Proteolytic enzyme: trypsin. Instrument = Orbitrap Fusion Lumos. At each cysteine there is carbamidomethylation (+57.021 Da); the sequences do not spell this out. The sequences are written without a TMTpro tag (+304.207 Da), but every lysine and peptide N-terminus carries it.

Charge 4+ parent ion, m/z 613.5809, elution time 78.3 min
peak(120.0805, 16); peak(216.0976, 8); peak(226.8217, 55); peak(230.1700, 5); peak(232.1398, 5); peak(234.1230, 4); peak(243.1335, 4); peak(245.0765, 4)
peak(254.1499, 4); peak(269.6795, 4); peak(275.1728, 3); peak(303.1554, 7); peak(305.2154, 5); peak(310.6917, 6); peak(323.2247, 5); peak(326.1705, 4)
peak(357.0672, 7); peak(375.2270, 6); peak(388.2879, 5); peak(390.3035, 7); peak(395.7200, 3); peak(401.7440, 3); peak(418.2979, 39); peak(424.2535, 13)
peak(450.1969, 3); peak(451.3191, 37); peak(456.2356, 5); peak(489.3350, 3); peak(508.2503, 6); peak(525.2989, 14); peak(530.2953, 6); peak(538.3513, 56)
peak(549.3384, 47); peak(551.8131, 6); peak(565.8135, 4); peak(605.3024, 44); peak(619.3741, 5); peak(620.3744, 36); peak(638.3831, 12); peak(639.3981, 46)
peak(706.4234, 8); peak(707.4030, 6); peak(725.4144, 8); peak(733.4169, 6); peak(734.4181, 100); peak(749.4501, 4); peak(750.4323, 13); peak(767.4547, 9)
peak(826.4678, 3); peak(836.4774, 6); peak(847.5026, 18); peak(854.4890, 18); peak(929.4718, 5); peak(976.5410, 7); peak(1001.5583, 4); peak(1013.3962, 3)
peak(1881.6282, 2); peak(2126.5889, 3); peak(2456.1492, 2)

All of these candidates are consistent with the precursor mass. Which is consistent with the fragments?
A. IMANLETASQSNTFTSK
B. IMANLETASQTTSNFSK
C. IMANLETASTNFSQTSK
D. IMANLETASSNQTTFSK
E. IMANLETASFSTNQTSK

C

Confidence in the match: 0.99
Labelled peaks: 451.3191: y1, 538.3513: y2, 269.6795: y2(2+), 639.3981: y3, 767.4547: y4, 854.4890: y5, 1001.5583: y6, 418.2979: b1, 549.3384: b2, 620.3744: b3, 734.4181: b4, 847.5026: b5, 976.5410: b6, 749.4501: y4-H2O, 750.4323: y4-NH3, 375.2270: y4-H2O(2+), 836.4774: y5-H2O, 390.3035: a1, 706.4234: a4, 216.0976: int. TN, 243.1335: int. LE, 450.1969: int. STNF, 120.0805: Imm-F, 305.2154: cleaved tag